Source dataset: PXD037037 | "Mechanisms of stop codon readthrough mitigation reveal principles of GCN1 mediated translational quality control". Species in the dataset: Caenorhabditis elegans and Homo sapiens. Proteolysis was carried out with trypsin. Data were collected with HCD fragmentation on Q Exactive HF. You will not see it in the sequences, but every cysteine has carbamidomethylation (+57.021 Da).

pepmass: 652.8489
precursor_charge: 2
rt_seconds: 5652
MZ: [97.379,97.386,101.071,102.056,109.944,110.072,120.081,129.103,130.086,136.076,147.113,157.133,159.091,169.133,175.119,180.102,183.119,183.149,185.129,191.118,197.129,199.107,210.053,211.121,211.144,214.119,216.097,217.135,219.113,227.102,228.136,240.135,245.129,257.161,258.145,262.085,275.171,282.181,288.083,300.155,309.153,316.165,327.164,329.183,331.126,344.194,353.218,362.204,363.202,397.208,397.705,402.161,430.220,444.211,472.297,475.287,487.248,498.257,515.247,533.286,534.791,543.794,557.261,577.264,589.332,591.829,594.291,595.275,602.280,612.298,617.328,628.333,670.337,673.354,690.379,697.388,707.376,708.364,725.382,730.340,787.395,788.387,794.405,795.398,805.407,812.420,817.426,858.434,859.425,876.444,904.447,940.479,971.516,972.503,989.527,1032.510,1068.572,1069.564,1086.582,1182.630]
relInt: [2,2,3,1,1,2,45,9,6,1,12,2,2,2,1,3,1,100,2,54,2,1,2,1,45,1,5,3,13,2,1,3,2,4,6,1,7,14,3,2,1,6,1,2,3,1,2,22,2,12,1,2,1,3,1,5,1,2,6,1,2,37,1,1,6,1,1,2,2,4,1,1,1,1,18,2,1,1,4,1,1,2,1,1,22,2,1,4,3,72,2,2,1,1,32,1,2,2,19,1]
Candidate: AFPLADTNLSQK
Probability: 0.99
Mods: none
Monoisotopic mass: 1303.6772 Da
Protein: Small nuclear ribonucleoprotein associated homolog 13 (snu-13, Q21568)
Neutral mass: 1303.683 Da
Order not shown by the fragments: none
Peak identities:
147.11,y1
275.17,y2
362.20,y3
475.29,y4
589.33,y5
690.38,y6
805.41,y7
876.44,y8
989.53,y9
1086.58,y10
543.79,y10++
617.33,y11++
219.11,b2
316.17,b3
129.10,y1-H2O
130.09,y1-NH3
257.16,y2-H2O
258.15,y2-NH3
344.19,y3-H2O
673.35,y6-NH3
787.40,y7-H2O
788.39,y7-NH3
858.43,y8-H2O
971.52,y9-H2O
972.50,y9-NH3
1068.57,y10-H2O
534.79,y10-H2O++
191.12,a2
157.13,int LA-CO
183.15,int PL-CO
185.13,int LA
211.14,int PL
216.10,int TN
217.14,int FP-CO
228.14,int NL
245.13,int FP
282.18,int PLA
300.16,int LAD
329.18,int TNL
331.13,int DTN
397.21,int PLAD
402.16,int ADTN
444.21,int DTNL
498.26,int PLADT
612.30,int PLADTN
101.07,imm. Q
120.08,imm. F